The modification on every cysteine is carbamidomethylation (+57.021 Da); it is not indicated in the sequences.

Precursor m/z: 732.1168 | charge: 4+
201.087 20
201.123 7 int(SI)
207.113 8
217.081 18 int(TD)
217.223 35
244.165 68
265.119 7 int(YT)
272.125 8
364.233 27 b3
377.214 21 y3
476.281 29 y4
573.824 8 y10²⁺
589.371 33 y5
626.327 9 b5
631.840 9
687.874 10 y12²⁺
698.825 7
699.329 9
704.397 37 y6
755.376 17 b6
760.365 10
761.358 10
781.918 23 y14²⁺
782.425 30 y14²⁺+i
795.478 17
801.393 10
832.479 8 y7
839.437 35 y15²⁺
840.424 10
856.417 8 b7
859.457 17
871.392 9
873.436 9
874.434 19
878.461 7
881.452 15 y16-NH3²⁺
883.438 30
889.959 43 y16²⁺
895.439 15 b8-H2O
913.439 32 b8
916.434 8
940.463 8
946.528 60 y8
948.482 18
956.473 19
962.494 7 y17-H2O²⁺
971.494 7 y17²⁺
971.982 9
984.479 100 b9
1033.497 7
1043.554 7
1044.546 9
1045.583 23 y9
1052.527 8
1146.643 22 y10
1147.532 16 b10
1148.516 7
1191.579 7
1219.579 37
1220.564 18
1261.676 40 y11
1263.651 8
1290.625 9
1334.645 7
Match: ILHFDETGAYTDTSIDTVNKDIVTTR [0.99]
Modifications: none
Theoretical neutral mass: 2924.4403 Da
Explained intensity: 59%
Taxon: Streptococcus mutans
Observed mass: 2924.438 Da
Residues whose order the peaks leave open: I1-H3, F4-D5, T13-S14, T24-R26

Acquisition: The sample material stems from Streptococcus mutans serotype C. Experimental condition: material: cytoplasmic membrane; medium: Terleckyj defined medium; genotype: srtA deletion. The enzyme used for digestion was trypsin. The experiment used Q Exactive HF as its mass spectrometer.